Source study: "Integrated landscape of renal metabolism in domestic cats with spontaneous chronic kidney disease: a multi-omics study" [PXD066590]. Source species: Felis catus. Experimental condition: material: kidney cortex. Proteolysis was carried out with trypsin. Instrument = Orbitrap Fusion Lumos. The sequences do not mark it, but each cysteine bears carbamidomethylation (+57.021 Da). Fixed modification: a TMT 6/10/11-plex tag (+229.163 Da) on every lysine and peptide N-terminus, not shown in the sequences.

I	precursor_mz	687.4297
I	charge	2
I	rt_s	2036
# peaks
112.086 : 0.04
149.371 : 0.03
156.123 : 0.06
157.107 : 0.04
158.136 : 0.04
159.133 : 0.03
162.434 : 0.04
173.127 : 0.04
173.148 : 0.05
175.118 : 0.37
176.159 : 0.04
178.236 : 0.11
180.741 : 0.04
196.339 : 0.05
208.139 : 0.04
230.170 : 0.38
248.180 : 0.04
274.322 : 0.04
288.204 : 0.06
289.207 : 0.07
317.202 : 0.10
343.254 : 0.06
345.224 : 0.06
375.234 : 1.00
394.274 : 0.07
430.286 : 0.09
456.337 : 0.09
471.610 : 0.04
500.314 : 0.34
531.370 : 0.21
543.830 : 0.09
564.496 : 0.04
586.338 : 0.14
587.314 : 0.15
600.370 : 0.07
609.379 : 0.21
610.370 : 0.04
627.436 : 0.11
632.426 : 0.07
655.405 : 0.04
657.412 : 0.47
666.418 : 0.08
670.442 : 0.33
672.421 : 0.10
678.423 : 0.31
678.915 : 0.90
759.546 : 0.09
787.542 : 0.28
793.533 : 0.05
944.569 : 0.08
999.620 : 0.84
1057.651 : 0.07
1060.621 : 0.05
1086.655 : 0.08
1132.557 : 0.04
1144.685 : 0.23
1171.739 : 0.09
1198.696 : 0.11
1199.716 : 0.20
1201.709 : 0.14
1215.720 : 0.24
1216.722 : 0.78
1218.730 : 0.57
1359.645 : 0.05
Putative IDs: {"SLKPDSLR": 0.98}
Formula: C55[13C]8H110N14[15N]2O17
Bond coverage: 6 of 7
Observed mass: 1372.845 Da
Order not shown by the fragments: P4-D5
Peak annotations: {"375.234": "y3", "678.915": "precursor-NH3^2+", "999.620": "b5", "230.170": "intact tag", "175.118": "y1", "500.314": "b5^2+", "678.423": "precursor-H2O^2+", "787.542": "b3", "587.314": "y5", "317.202": "b1", "543.830": "b6^2+", "759.546": "a3", "430.286": "b2", "1086.655": "b6", "944.569": "y6", "289.207": "a1", "600.370": "b7^2+", "1057.651": "y7", "288.204": "y2", "112.086": "Imm-R-NH3", "157.107": "y1-H2O"}